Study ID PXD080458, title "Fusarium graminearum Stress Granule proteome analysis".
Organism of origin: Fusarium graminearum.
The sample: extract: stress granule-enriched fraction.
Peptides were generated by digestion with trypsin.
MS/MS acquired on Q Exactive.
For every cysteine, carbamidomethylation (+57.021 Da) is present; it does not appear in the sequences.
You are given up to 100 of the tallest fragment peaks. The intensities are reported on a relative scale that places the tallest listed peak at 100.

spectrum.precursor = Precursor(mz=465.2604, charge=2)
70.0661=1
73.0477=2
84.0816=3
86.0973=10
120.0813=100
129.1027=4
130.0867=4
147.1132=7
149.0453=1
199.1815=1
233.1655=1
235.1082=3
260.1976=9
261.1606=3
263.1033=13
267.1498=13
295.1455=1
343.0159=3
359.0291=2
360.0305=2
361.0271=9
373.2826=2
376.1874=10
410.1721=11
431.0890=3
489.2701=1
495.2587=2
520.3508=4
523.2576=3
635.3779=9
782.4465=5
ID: FFDFLIK (0.99)
Formula: C49H68N8O10 | Calculated mass: 928.5058 Da | Error: +0.4 ppm | Share of listed intensity explained: 89% | Bond coverage: 6 of 6 | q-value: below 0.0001 | Source protein: Branched-chain-amino-acid aminotransferase-like protein 2 (FUG_LOCUS407435, A0A2H3HIU0) | Residues: 174-180 | Protein's organism: Gibberella zeae | Residues whose order the peaks leave open: none
Fragment assignments: {"84.0816": "imm(K-NH3)", "86.0973": "imm(L/I)", "120.0813": "imm(F)", "129.1027": "y1-H2O", "130.0867": "y1-NH3", "147.1132": "y1", "233.1655": "FL-CO internal", "235.1082": "FD-CO internal", "260.1976": "y2", "261.1606": "FL internal", "263.1033": "FD internal", "267.1498": "a2", "295.1455": "b2", "373.2826": "y3", "376.1874": "DFL internal", "410.1721": "b3", "489.2701": "DFLI internal", "520.3508": "y4", "523.2576": "FDFL internal", "635.3779": "y5", "782.4465": "y6"}